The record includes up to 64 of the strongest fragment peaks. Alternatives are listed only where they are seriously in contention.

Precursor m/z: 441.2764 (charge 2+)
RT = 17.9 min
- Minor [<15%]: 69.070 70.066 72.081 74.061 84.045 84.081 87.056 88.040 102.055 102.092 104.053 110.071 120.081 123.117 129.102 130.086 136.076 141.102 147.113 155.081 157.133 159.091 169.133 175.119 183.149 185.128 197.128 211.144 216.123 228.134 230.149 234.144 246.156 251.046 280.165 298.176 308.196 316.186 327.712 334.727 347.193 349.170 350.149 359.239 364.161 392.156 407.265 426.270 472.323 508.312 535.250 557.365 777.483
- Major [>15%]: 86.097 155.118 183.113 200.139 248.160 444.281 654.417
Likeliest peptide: NIPIPVTK (99%)
Monoisotopic mass: 880.5382 Da
Precursor mass error: +0.0 ppm
From protein: Argininosuccinate synthase (argG, L7VSB5)
Position in protein: 165-172
Neutral mass: 880.538 Da
Order not fixed by the main ion series: N1-I2, P5-V6
Peak identities:
* 70.066 = imm(P)
* 72.081 = imm(V)
* 74.061 = imm(T)
* 84.081 = imm(K-NH3)
* 86.097 = imm(L/I)
* 87.056 = a1
* 129.102 = y1-H2O
* 130.086 = y1-NH3
* 147.113 = y1
* 169.133 = internal-PV-CO
* 183.149 = internal-IP-CO
* 197.128 = internal-PV
* 200.139 = a2
* 211.144 = internal-IP
* 228.134 = b2
* 230.149 = y2-H2O
* 248.160 = y2
* 280.165 = internal-PVT-H2O
* 298.176 = internal-PVT
* 308.196 = internal-PIP
* 327.712 = y6^2
* 407.265 = internal-PIPV
* 426.270 = y4-H2O
* 444.281 = y4
* 508.312 = internal-PIPVT
* 557.365 = y5
* 654.417 = y6

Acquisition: Sample details: organism: SEM1b microbial consortium (Ruminiclostridium thermocellum, Coprothermobacter proteolyticus, Methanothermobacter thermautotrophicus and others); material: cells from culture; medium: spruce cellulose medium; time: 13 h. Digestion enzyme: trypsin. Spectra were acquired by HCD fragmentation; the instrument was Q Exactive.